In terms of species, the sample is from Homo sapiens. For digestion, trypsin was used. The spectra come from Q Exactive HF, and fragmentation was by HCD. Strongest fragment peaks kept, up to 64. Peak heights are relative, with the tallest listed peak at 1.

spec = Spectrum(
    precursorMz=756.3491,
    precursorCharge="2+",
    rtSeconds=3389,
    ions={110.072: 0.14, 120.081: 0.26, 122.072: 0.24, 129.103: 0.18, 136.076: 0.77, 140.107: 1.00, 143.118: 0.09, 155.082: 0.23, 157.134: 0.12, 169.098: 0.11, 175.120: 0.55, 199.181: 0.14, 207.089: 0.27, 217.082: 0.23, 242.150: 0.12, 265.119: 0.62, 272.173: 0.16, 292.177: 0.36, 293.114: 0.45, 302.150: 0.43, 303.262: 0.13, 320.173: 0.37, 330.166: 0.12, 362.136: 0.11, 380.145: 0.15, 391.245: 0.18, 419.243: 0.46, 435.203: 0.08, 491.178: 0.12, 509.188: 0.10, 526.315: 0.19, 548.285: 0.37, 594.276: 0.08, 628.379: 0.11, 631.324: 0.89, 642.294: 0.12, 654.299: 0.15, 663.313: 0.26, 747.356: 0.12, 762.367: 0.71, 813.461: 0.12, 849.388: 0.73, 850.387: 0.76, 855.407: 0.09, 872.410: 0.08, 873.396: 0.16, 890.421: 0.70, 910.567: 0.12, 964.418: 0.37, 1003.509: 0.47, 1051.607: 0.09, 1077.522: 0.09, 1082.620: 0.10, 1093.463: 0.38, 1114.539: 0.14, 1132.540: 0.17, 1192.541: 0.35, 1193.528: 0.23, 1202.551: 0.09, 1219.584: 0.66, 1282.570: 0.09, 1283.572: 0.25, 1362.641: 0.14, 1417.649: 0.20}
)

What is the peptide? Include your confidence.
- YESELQMPDIMR (99%)

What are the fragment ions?
175.12	y1
419.24	y3
631.32	y5
762.37	y6
890.42	y7
1003.51	y8
1132.54	y9
1219.58	y10
293.11	b2
380.15	b3
509.19	b4
1093.46	b9
872.41	y7-H2O
873.40	y7-NH3
1114.54	y9-H2O
1202.55	y10-NH3
362.14	b3-H2O
491.18	b4-H2O
265.12	a2
217.08	int ES
242.15	int LQ
330.17	int SEL
136.08	imm(Y)

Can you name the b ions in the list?
b2, b3, b4 and b9.

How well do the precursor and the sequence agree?
Compared with the calculated m/z (756.3471), the error amounts to +2.7 ppm.

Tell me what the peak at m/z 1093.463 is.
mz=1093.463; ion=b9; description=the first 9 residues (YESELQMPD), charge 1+

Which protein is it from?
N-alpha-acetyltransferase 30 (NAA30, Q147X3), residues 218 to 229.